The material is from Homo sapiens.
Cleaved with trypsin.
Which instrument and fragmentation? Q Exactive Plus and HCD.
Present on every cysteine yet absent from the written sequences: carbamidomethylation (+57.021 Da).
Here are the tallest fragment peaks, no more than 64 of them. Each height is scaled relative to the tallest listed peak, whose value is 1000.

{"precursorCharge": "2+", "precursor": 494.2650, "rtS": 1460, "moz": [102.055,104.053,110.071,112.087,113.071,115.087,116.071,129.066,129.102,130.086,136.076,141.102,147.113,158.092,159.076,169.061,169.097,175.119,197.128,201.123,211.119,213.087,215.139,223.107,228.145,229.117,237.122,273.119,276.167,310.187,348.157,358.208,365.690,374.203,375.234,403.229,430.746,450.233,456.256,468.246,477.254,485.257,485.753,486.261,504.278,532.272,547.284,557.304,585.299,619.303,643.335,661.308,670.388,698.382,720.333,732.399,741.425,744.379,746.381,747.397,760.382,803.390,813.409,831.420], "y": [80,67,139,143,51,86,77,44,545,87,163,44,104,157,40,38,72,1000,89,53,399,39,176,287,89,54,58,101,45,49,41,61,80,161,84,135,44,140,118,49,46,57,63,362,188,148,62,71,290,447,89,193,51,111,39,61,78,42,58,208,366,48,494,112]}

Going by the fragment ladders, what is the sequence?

The precursor sits at m/z 494.2650 with charge 2+, so the neutral mass is 986.515 Da.

y series read C-terminus first; origin at water plus a proton (19.018):
y1 175.119: +156.101 = R
y3 403.229: +228.110 = possibly D + L/I, or E + V, or M + P (order not shown)
y4 532.272: +129.043 = E
y5 661.308: +129.036 = E
y6 760.382: +99.074 = V
How far from the last y ion to MH+? 227.14 = possibly A + R, or L/I + N, or Q + V (order not shown)

b ions in order from the N-terminus, measured from a proton (1.007):
b2 228.145: +227.138 = possibly A + R, or L/I + N, or Q + V (order not shown)
b4 456.256: +228.111 = possibly D + L/I, or E + V, or M + P (order not shown)
b5 585.299: +129.043 = E
b6 698.382: +113.083 = L/I
b7 813.409: +115.027 = D
Delta (MH+ - H2O - last b): 156.10 = R

From these steps alone: <227.138>VEELDR. L stands for leucine or isoleucine, which have the same mass.

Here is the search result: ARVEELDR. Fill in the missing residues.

Gap 227.138 -> AR (227.138)
Calculated mass 986.515 Da; observed 986.515 Da.

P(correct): 99%
Peaks accounted for: 102.055 = E immonium | 112.087 = R-NH3 immonium | 158.092 = y(1)-NH3 | 175.119 = y(1) | 201.123 = internal VE-CO | 211.119 = b(2)-NH3 | 228.145 = b(2) | 229.117 = internal VE | 273.119 = y(2)-NH3 | 310.187 = b(3)-NH3 | 403.229 = y(3) | 450.233 = y(7)-NH3²⁺ | 456.256 = b(4) | 485.257 = p-H2O²⁺ | 485.753 = p-NH3²⁺ | 532.272 = y(4) | 557.304 = a(5) | 585.299 = b(5) | 661.308 = y(5) | 670.388 = a(6) | 698.382 = b(6) | 760.382 = y(6) | 813.409 = b(7)